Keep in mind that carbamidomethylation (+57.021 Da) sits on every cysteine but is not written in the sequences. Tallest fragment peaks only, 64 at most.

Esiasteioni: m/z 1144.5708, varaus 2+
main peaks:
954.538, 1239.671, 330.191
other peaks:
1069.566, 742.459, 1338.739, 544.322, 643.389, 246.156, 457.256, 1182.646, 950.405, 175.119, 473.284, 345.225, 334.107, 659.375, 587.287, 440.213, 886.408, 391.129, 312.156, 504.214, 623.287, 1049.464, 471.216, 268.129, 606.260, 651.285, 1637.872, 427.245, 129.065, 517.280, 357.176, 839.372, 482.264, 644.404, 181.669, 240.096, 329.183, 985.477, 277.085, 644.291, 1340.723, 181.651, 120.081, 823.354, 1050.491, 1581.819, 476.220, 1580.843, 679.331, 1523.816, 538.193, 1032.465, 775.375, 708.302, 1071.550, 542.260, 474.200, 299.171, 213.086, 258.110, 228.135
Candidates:
1. LGGEM(+15.99)FGGGQVGLDPDVVAQVAR | 0.99
Mods: oxidation on M5 | Elemental formula: C98H158N28O33S | Precursor mass error: +0.2 ppm | Intensity explained: 75% | Backbone bonds with an ion: 18 of 22 | Protein: Uridylate kinase (pyrH, P9WHK5) | Location: 37-59 | Measured neutral mass: 2287.127 Da | Residues the ladder does not order: L1-G3, G9-Q10, P15-D16
Labelled peaks: 954.538 y9 | 1239.671 y12 | 1069.566 y10 | 742.459 y7 | 1338.739 y13 | 544.322 y5 | 643.389 y6 | 246.156 y2 | 1182.646 y11 | 950.405 b10 | 175.119 y1 | 473.284 y4 | 345.225 y3 | 334.107 internal-GEM(+15.99) | 587.287 b6-CH4SO | 440.213 b5-CH4SO | 886.408 b10-CH4SO | 391.129 internal-GGEM(+15.99) | 312.156 internal-PDV | 504.214 b5 | 623.287 a6 | 1049.464 b11 | 651.285 b6 | 1637.872 y17 | 357.176 b4 | 482.264 internal-PDVVA | 329.183 a4 | 985.477 b11-CH4SO | 277.085 internal-EM(+15.99) | 120.081 imm. F | 476.220 a5 | 1580.843 y16 | 1523.816 y15 | 708.302 b7 | 299.171 internal-VAQ | 213.086 internal-DP | 228.135 b3

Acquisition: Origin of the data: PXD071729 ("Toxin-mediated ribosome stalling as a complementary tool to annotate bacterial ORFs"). The origin of the sample is Mycobacterium tuberculosis H37Rv. Protein digestion was performed with trypsin. Mass spectrometer used: Orbitrap Eclipse.